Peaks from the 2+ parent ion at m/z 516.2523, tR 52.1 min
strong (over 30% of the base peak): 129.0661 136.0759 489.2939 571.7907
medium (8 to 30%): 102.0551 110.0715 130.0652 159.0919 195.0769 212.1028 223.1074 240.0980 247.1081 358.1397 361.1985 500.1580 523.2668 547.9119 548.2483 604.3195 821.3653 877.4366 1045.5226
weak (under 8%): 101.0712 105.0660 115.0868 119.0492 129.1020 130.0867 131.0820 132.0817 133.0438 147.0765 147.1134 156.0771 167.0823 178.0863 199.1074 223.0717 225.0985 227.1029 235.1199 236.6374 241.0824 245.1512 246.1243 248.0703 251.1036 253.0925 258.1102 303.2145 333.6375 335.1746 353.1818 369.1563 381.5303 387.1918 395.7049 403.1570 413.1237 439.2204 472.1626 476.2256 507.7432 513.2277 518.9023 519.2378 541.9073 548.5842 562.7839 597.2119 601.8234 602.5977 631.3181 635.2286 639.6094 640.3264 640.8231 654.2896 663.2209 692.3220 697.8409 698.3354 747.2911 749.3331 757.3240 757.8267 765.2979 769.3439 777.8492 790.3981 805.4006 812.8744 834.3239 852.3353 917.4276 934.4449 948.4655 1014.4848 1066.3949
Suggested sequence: PELQAC[Carbamidomethyl]WK
Posterior probability: 40%
Also possible: anything else 60%
Neutral mass: 1030.490 Da
Labelled peaks:
| m/z | ion |
|---|---|
| 159.0919 | imm W |
| 102.0551 | imm E |
| 129.1020 | y1-18 |
| 507.7432 | precursor-17^2 |
| 199.1074 | a2 |
| 805.4006 | y6 |
| 227.1029 | b2 |
| 934.4449 | y7 |
| 133.0438 | imm C(cam) |
| 147.1134 | y1 |
| 692.3220 | y5 |
| 130.0867 | y1-17 |
| 101.0712 | imm Q |
| 917.4276 | y7-17 |

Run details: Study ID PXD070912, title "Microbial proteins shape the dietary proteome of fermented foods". Sample details: material: tempeh; extract: SDS lysate, S-Trap tryptic peptides. Digest: trypsin. Instrument and fragmentation method: Orbitrap Exploris 480, HCD.